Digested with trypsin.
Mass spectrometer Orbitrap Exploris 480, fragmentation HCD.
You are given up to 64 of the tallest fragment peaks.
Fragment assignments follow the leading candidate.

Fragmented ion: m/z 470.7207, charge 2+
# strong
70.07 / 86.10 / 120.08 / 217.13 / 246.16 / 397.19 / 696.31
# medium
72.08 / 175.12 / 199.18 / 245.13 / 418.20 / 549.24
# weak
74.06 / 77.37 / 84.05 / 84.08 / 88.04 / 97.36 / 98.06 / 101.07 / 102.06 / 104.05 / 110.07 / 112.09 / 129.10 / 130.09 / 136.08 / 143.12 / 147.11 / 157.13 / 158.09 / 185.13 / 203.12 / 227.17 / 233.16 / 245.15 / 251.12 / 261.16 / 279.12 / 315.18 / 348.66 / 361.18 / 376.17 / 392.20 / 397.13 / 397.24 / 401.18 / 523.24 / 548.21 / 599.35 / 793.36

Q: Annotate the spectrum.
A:
immonium P 70.07
immonium M 104.05
immonium R-17 112.09
immonium F 120.08
y1-17 158.09
y1 175.12
a2 217.13
b2 245.13
y2 246.16
FM-28 internal 251.12
FM internal 279.12
y6^2 348.66
y3 361.18
PFM internal 376.17
b3 392.20
y7^2 397.19
y4-17 401.18
y4 418.20
b4 523.24
y5 549.24
y6 696.31
y7 793.36

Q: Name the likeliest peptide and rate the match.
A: {"FPFMGN(+0.98)AR": 0.99}

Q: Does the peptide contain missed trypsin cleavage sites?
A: Missed sites: 0.

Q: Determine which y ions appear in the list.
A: y1, y2, y3, y4, y5, y6 and y7.